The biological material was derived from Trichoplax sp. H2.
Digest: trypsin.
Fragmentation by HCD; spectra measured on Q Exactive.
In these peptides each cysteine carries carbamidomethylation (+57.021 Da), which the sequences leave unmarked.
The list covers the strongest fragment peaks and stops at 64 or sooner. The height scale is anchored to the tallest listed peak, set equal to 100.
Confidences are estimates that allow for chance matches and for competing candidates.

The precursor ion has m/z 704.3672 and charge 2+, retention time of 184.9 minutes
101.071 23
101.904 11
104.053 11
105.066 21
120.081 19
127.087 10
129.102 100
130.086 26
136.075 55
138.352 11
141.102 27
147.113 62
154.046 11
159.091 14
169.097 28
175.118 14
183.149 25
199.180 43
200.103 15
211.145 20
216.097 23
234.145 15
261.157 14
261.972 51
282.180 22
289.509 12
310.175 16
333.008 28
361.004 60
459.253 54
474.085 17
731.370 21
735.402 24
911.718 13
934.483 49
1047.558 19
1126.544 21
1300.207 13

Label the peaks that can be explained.
147.113 [y1 +K] | 261.157 [y2 +N] | 459.253 [y4 +PT] | 731.370 [y7 +GSQ] | 1126.544 [y10 +FTF] | 169.097 [b2 +AP] | 282.180 [b3 +I] | 129.102 [y1-H2O] | 130.086 [y1-NH3] | 141.102 [a2] | 101.071 [imm(Q)] | 120.081 [imm(F)]

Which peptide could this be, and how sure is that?
  APIFTFGSQPTNK (confidence 99%)

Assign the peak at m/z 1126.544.
Ion: y10. m/z: 1126.544. Corresponds to the last 10 residues (FTFGSQPTNK), charge 1+.

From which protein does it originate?
Nuclear pore complex protein Nup153 (TRIADDRAFT_57982, B3S2D4, Trichoplax adhaerens), residues 309 to 321.

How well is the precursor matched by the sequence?
The theoretical m/z is 704.3670, which gives an error of +0.3 ppm.